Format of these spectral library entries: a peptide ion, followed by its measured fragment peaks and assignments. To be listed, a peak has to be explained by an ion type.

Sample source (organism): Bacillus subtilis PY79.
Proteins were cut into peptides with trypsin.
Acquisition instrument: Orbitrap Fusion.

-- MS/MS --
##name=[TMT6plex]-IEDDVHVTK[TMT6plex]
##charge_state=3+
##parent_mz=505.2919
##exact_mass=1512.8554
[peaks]
(110.072,39) [Imm-H] (209.140,8) [internal VH-28] (230.171,27) [tag ion] (237.135,10) [internal VH] (315.260,4) [a1] (343.255,5) [b1]
(376.277,34) [y1] (459.314,2) [y2-18] (472.299,4) [b2] (477.325,51) [y2] (558.383,2) [y3-18] (576.394,37) [y3]
(587.326,12) [b3] (695.444,2) [y4-18] (702.353,100) [b4] (713.453,14) [y4] (773.427,8) [a5] (801.422,40) [b5]
(910.486,3) [a6] (938.481,7) [b6]
Probability correct: 99%

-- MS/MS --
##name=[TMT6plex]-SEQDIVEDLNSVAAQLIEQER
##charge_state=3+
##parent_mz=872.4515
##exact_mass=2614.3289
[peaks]
(175.119,11) [y1] (200.103,3) [internal AQ] (201.124,6) [internal DI-28] (202.083,4) [internal NS] (227.067,3) [internal ED-18] (229.119,6) [internal DI]
(245.077,4) [internal ED] (271.141,5) [internal AAQ] (304.162,3) [y2] (313.188,3) [internal AQL] (344.146,9) [internal VED] (384.225,4) [internal AAQL]
(415.195,3) [y3-17] (432.221,10) [y3] (446.246,6) [b2] (561.264,14) [y4] (574.305,8) [b3] (674.349,17) [y5]
(689.332,100) [b4] (774.422,9) [a5] (787.433,16) [y6] (802.417,87) [b5] (897.482,3) [y7-18] (898.469,7) [y7-17]
(901.485,49) [b6] (915.492,14) [y7] (986.529,30) [y8] (1030.528,22) [b7] (1040.543,3) [y9-17] (1057.566,53) [y9]
(1127.544,3) [b8-18] (1145.554,63) [b8] (1156.635,12) [y10] (1243.666,11) [y11] (1258.640,9) [b9] (1340.689,4) [y12-17]
(1357.709,9) [y12] (1441.703,11) [b11-18] (1459.714,8) [b11]
Probability correct: 99%

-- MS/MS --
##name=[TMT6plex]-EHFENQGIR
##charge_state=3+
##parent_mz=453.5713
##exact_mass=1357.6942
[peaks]
(102.055,5) [Imm-E] (110.071,29) [Imm-H] (120.081,77) [Imm-F] (158.093,8) [y1-17] (175.119,23) [y1] (230.171,27) [tag ion]
(331.219,18) [a1] (345.225,12) [y3] (359.214,63) [b1] (456.258,8) [y4-17] (468.278,72) [a2] (473.285,10) [y4]
(496.273,100) [b2] (570.301,5) [y5-17] (587.328,24) [y5] (615.348,8) [a3] (643.344,5) [b3] (698.361,5) [y6-18]
(699.350,9) [y6-17] (716.371,18) [y6] (772.387,7) [b4] (863.440,6) [y7] (886.433,6) [b5]
Probability correct: 99%

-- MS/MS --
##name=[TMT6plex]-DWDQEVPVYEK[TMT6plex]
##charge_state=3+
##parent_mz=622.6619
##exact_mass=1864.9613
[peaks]
(101.071,3) [Imm-Q] (102.055,8) [Imm-E] (136.076,15) [Imm-Y] (169.134,33) [internal VP-28] (197.129,15) [internal VP] (230.170,31) [tag ion]
(345.198,18) [b1] (360.192,3) [internal PVY] (376.276,48) [y1] (487.309,4) [y2-18] (503.283,5) [a2] (505.320,31) [y2]
(531.278,10) [b2] (646.305,74) [b3] (668.384,85) [y3] (746.369,12) [a4] (767.452,23) [y4] (774.364,58) [b4]
(864.505,67) [y5] (875.412,38) [a5] (903.407,100) [b5] (974.481,7) [a6] (1002.476,14) [b6]
Probability correct: 99%